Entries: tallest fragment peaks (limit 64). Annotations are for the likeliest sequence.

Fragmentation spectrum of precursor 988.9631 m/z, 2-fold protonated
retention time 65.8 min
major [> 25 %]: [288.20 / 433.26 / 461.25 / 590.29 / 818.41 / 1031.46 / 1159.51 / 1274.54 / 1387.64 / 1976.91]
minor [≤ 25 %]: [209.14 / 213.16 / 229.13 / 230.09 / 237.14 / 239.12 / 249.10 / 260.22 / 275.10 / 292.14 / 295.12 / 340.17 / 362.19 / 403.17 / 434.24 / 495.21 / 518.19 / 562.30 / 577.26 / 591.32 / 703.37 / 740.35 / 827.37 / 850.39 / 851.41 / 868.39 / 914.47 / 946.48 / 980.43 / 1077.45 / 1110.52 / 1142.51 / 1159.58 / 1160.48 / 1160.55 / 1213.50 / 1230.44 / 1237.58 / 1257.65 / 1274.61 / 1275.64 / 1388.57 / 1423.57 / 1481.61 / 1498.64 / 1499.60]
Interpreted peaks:
288.20	y2 +LR
740.35	y5 +YC[+57.0215]E
868.39	y6 +Q
1031.46	y7 +Y
1159.51	y8 +Q
1274.54	y9 +D
1387.64	y10 +L
827.37	y12^2 +HE
461.25	b4
590.29	b5 +E
703.37	b6 +L
818.41	b7 +D
946.48	b8 +Q
1237.58	b10 +YQ
850.39	y6-H2O
1142.51	y8-NH3
1498.64	y11-H2O
562.30	a5
1976.91	precursor
Candidate: [-17.0265]-QLVHELDQYQYC[+57.0215]ELR
Certainty: confident, 99%
Elemental formula: C87H129N23O28S
Calculated monoisotopic mass: 1975.9098 Da
Mass error: +0.9 ppm
Backbone bonds with an ion: 9 of 14
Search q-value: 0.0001
Stretches of unproven order: Q1-V3, Y11-E13, L14-R15

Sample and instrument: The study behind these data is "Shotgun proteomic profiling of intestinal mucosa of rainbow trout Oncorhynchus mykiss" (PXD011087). Biological source: Oncorhynchus mykiss. The sample: material: posterior intestinal mucosa; treatment: Yersinia ruckeri biotype 1 (CSF007-82) bath exposure; time: 3 days post exposure; extract: FASP tryptic digest. The peptides come from proteins digested with trypsin. Source instrument: TripleTOF 5600.